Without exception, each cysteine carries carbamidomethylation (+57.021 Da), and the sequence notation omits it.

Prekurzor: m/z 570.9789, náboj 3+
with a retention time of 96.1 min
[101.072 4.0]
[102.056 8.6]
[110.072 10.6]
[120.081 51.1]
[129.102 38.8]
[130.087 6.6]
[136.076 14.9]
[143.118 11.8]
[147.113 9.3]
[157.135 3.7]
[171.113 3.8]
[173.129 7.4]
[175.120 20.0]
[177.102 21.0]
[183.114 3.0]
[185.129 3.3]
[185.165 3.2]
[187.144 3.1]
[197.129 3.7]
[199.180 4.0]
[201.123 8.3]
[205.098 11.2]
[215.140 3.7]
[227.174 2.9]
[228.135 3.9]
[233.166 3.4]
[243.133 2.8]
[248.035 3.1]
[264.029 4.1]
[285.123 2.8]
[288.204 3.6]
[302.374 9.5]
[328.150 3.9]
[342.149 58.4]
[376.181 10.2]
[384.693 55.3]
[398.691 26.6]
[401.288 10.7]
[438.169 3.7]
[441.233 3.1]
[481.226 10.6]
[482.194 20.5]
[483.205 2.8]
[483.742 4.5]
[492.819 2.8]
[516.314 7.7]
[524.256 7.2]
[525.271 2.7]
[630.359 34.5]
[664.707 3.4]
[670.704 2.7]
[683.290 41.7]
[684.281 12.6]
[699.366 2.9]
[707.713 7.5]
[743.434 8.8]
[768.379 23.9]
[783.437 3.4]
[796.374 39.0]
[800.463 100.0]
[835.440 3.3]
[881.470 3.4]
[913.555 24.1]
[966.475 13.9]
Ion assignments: y1 +R 175.12, y2 +I 288.20, y3 +I 401.29, y4 +D 516.31, y5 +N 630.36, y6 +I 743.43, y7 +G 800.46, y8 +I 913.56, b3 +FRH 441.23, y7-NH3 783.44, immonium E 102.06, immonium H 110.07, immonium F 120.08
Plausible peptides:
1. FRHEN(+0.98)IIGINDIIR: very high, 98%
Modifications: deamidation on N5; Molecular formula: C76H123N23O22; Precursor error: -3.8 ppm; Intensity explained: 34%; Bond coverage: 9 of 13

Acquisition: The sample was prepared from Homo sapiens. Digestion was done with trypsin. Acquired with HCD fragmentation.